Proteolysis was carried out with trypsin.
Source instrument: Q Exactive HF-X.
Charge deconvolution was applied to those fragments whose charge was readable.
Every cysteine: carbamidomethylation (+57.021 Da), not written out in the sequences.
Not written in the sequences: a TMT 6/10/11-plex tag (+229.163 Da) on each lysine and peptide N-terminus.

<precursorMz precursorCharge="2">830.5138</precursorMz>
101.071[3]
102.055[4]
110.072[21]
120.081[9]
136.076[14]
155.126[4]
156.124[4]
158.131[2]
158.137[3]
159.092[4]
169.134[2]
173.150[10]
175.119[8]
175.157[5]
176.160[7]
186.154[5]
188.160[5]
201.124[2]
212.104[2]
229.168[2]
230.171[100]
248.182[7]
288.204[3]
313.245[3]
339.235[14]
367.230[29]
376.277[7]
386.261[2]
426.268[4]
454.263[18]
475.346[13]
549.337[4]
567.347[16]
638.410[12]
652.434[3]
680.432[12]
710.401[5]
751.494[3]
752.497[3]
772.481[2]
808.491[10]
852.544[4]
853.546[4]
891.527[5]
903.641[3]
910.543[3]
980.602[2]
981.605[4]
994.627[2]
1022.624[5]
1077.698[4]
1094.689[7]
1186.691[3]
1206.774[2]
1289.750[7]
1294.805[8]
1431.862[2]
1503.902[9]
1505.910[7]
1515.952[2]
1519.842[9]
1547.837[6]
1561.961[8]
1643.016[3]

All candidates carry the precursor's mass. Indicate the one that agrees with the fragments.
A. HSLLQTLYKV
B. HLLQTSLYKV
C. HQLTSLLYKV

Option A, HSLLQTLYKV.

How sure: near certain
Matched peaks: {"101.071": "imm. Q", "110.072": "imm. H", "136.076": "imm. Y", "230.171": "whole tag", "339.235": "a1", "367.230": "b1", "426.268": "a2", "454.263": "b2", "475.346": "y2", "549.337": "b3-H2O", "567.347": "b3", "638.410": "y3", "652.434": "a4", "680.432": "b4", "751.494": "y4", "808.491": "b5", "852.544": "y5", "891.527": "b6-H2O", "980.602": "y6", "994.627": "a7", "1022.624": "b7", "1206.774": "y8"}